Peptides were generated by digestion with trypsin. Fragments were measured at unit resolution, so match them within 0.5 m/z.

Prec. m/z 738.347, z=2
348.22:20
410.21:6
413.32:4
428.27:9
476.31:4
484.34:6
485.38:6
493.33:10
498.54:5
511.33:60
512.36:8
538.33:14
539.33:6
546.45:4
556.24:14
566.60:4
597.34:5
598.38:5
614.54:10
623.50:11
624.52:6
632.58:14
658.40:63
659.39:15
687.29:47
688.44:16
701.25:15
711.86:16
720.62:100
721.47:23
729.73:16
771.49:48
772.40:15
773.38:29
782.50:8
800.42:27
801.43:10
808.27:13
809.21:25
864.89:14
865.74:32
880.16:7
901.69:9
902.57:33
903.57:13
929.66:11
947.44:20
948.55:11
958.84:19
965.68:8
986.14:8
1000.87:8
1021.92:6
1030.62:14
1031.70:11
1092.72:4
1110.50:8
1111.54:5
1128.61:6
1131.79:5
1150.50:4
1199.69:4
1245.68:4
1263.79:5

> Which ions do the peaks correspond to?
{"y2+": 348.22, "b5-H2O+": 428.27, "y3-H2O+": 493.33, "y3+": 511.33, "y3+ M+1": 512.36, "b6-H2O+": 556.24, "y10-H2O++": 614.54, "y10++": 623.50, "y4+": 658.40, "y4+ M+1": 659.39, "b7-H2O+": 687.29, "b7-H2O+ M+1": 688.44, "precursor-H2O++": 729.73, "y5+": 771.49, "y5+ M+1": 772.40, "b8-H2O+": 800.42, "y6+": 902.57, "y6+ M+1": 903.57, "b9-H2O+": 947.44, "b9-H2O+ M+1": 948.55, "b9+": 965.68, "y7+": 1030.62, "y7+ M+1": 1031.70, "b10-H2O+": 1110.50, "b10+": 1128.61, "y10+": 1245.68}

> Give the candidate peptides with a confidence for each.
- ETGGTQMLFYYR[+10.0083] [0.99]

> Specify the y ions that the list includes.
y2, y3, y4, y5, y6, y7 and y10.

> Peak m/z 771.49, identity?
m/z 771.49 is due to y5+, that is, the last 5 residues (LFYYR), charge 1+.

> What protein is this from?
Activator of Hsp90 ATPase homologue 1/2-like C-terminal domain-containing protein (NWMN_2226, A0A0H3KIF7), residues 111 to 122.